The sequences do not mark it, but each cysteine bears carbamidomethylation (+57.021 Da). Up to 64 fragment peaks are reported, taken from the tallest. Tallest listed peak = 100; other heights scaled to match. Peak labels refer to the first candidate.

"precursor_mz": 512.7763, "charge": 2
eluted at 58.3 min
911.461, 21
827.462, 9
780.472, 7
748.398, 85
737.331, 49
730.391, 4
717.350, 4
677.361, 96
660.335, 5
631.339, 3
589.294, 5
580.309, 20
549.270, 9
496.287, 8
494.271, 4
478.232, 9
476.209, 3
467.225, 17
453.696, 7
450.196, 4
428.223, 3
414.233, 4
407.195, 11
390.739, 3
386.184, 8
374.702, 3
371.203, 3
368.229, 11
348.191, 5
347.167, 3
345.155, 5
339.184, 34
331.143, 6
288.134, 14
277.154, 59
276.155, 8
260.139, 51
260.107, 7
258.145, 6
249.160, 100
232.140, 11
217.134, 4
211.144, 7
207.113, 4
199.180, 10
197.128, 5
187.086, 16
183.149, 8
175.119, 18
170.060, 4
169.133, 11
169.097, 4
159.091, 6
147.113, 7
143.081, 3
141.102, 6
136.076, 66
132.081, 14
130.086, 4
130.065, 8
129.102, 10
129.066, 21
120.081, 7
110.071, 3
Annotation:
y1 +R 175.119
y3 +YE 467.225
y4 +L 580.309
y5 +P 677.361
y5++ 339.184
y6 +A 748.398
y6++ 374.702
y7 +Y 911.461
b2 +LY 277.154
b3 +A 348.191
y3-NH3 450.196
y5-NH3 660.335
y6-H2O 730.391
a2 249.160
internal-AP-CO 141.102
internal-AP 169.097
internal-PL-CO 183.149
internal-PL 211.144
Y immonium 136.076
Match: LYAPLYER
Confidence: very strong
Modifications: none | Molecular formula: C49H73N11O13 | Matched intensity: 58% | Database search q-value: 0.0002 | Protein: Nucleosome assembly protein (A0A0F7SVD0) | Protein's organism: Phaffia rhodozyma | Observed mass: 1023.538 Da | Order not fixed by the main ion series: Y6-E7
Probable co-eluting peptide: TWGMAAMEK (2+, m/z 512.73): y1 147.113, y2 276.155, b2 288.134, b3 345.155, y3 407.195, y4 478.232, y5 549.270, y7 737.331

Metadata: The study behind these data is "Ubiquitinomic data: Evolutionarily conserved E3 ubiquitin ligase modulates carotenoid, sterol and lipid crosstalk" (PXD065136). The specimen is from Phaffia rhodozyma. Recorded for this sample: strain: CBS 6938; genotype: wild type; material: cells; time: 12 h culture; extract: K-ε-GG ubiquitin remnant peptide enrichment. Cleavage enzyme: trypsin. Instrument used: Q Exactive HF-X. Fragmentation used: HCD.